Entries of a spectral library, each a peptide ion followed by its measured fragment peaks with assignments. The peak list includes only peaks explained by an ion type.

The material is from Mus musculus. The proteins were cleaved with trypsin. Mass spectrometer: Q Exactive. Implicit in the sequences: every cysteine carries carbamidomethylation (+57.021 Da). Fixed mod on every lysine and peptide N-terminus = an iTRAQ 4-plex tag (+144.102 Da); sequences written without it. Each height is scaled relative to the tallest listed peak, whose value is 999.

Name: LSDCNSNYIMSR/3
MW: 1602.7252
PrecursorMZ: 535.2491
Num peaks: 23
133.043 179 imm. C(cam)
136.076 977 imm. Y
145.109 722 tag ion
158.092 257 y1-NH3
175.119 937 y1
230.198 119 a1
245.124 190 y2-NH3
258.193 263 b1
262.151 211 y2
345.225 122 b2
376.165 163 y3-NH3
393.191 999 y3
460.252 799 b3
489.251 103 y4-NH3
506.276 771 y4
592.288 117 a4
620.283 311 b4
669.337 476 y5
734.325 241 b5
766.358 100 y6-NH3
783.381 335 y6
918.377 116 b7-NH3
935.401 156 b7
Confidence in the match: almost certain

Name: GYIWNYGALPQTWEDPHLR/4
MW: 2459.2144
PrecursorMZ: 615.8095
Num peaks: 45
102.055 45 imm. E
110.071 33 imm. H
136.076 466 imm. Y
145.109 157 tag ion
159.092 216 imm. W
175.119 125 y1
198.124 78 internal PQ-CO
202.131 41 b1
221.092 76 internal YG
226.119 269 internal PQ
235.119 65 internal PH
260.139 29 internal TW-CO
261.661 92 y4^2
288.134 35 internal TW
288.203 58 y2
292.129 66 internal YGA
309.156 34 internal PQT-H2O
327.166 117 internal PQT
337.200 57 a2
365.194 306 b2
450.283 136 a3
478.278 456 b3
505.289 144 y4-NH3
522.315 999 y4
582.284 34 y9-H2O^2
582.778 32 y9-NH3^2
630.810 45 y10-H2O^2
636.363 64 a4
637.340 82 y5
639.816 110 y10^2
664.359 104 b4
750.411 30 a5
757.315 52 internal PQTWED
766.385 116 y6
778.401 357 b5
941.465 38 b6
952.464 150 y7
981.460 83 b7-NH3
998.485 65 b7
1052.497 53 b8-NH3
1053.511 285 y8
1069.524 59 b8
1164.545 42 y9-NH3
1181.569 46 y9
1278.623 100 y10
Confidence in the match: almost certain

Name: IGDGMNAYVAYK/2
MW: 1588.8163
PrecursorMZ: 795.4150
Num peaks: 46
104.053 22 imm. M
136.076 352 imm. Y
145.109 693 tag ion
158.092 44 internal NA-CO
186.087 34 internal NA
189.069 23 internal GM
207.113 44 internal AY-CO
230.198 170 a1
235.107 47 internal AY
235.145 43 internal YV-CO
258.193 178 b1
263.139 46 internal YV
291.215 999 y1
303.112 48 internal GMN
315.214 73 b2
317.127 27 internal MNA
334.176 96 internal AYV
349.150 70 internal NAY
374.149 49 internal GMNA
402.246 43 a3
430.242 771 b3
448.216 32 internal NAYV
454.278 859 y2
487.263 396 b4
525.315 726 y3
590.309 136 a5
618.304 171 b5
624.384 327 y4
704.353 78 a6
714.335 36 b6-H2O
732.347 600 b6
775.390 100 a7
785.375 37 b7-H2O
787.449 206 y5
803.384 570 b7
858.488 105 y6
938.453 168 a8
949.425 39 b8-NH3
955.507 23 y7-NH3
966.447 302 b8
972.525 64 y7
1065.516 120 b9
1103.569 27 y8
1136.552 36 b10
1160.589 128 y9
1332.634 74 y11
Confidence in the match: almost certain

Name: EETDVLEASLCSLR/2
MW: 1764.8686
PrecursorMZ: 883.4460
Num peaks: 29
102.055 56 imm. E
133.043 79 imm. C(cam)
145.108 212 tag ion
158.092 121 y1-NH3
173.128 94 internal SL-CO
175.119 449 y1
201.124 80 internal SL
243.134 84 internal LE
246.158 239 a1
274.152 260 b1
288.203 170 y2
316.149 62 internal TDV
361.154 61 internal SLC
375.200 90 a2
403.195 173 b2
476.248 55 a3
486.234 72 b3-H2O
504.240 62 b3
619.270 999 b4
718.336 238 b5
735.385 84 y6
806.416 301 y7
935.463 220 y8
960.467 82 b7
1048.544 263 y9
1147.616 304 y10
1262.640 120 y11
1363.696 85 y12
1492.729 124 y13
Confidence in the match: highly likely